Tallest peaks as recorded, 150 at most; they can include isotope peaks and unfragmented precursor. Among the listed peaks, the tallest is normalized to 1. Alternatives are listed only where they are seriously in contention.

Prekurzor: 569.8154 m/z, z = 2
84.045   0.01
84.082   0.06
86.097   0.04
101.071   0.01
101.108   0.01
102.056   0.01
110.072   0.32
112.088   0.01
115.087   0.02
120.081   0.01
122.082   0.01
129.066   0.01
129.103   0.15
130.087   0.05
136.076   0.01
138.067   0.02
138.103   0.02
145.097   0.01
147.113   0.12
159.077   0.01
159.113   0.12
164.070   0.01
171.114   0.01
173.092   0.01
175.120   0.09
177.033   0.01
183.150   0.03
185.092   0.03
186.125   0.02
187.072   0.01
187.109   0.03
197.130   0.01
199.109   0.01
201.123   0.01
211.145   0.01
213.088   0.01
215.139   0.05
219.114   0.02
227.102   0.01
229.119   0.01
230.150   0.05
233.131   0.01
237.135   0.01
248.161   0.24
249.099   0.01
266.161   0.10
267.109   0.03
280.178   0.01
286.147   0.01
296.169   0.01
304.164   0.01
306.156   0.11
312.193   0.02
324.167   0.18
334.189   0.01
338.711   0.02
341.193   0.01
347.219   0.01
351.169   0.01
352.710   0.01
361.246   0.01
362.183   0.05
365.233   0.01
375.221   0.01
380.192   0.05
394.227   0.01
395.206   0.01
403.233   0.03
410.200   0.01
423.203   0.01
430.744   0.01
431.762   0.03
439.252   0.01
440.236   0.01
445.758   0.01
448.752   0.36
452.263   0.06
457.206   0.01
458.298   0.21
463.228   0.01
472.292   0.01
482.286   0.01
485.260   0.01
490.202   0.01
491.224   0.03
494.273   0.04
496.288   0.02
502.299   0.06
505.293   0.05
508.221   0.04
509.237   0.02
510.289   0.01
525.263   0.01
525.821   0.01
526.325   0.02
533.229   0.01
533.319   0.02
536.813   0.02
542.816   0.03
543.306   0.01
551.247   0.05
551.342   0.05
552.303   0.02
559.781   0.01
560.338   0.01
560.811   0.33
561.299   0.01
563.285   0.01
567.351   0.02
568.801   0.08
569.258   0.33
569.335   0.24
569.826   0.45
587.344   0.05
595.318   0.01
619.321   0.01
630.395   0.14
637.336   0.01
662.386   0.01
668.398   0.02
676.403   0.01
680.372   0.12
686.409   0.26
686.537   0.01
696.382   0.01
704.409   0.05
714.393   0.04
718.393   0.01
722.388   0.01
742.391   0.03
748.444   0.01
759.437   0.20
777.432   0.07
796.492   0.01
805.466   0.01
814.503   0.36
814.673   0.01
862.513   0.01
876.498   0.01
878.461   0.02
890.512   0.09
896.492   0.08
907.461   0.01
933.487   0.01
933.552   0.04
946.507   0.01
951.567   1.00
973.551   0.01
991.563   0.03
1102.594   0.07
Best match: EIHEKVVER - 99%
Modifications: none
Mass error: +1.8 ppm
Bonds covered: 8 of 8
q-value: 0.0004
Observed mass: 1137.616 Da
Order taken from the database: none
Peaks accounted for: immonium E-H2O (84.045), immonium K-NH3 (84.082), immonium L/I (86.097), immonium K (101.108), a(1) (102.056), immonium H (110.072), immonium R-NH3 (112.088), y(1) (175.120), a(2) (215.139), y(2) (304.164), b(3)-H2O (362.183), b(3) (380.192), int. HEK (395.206), y(3) (403.233), y(7)-NH3++ (440.236), y(7)++ (448.752), b(4)-H2O (491.224), int. HEKV (494.273), y(8)-H2O++ (496.288), y(4) (502.299), y(8)++ (505.293), b(4) (509.237), precursor-H2O++ (560.811), precursor-NH3++ (561.299), b(5)-H2O (619.321), y(5) (630.395), b(5) (637.336), b(6)-H2O (718.393), y(6) (759.437), y(7) (896.492), b(8)-H2O (946.507), y(8)-H2O (991.563)
Probably co-isolated: SVHKVEPITK, charge 2, m/z 569.34; its peaks: y(1) (147.113), b(2) (187.109), y(2) (248.161), b(3) (324.167), y(3) (361.246), b(4) (452.263), y(4) (458.298), y(5) (587.344), b(6) (680.372), y(6) (686.409), b(7) (777.432), y(7) (814.503), b(8) (890.512), y(8) (951.567)

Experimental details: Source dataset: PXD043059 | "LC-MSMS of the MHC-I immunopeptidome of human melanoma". Derived from Homo sapiens. Conditions of this sample: extract: MHC class I immunoprecipitated peptides. Digestion protocol: none (no protease). The peptides were measured on orbitrap.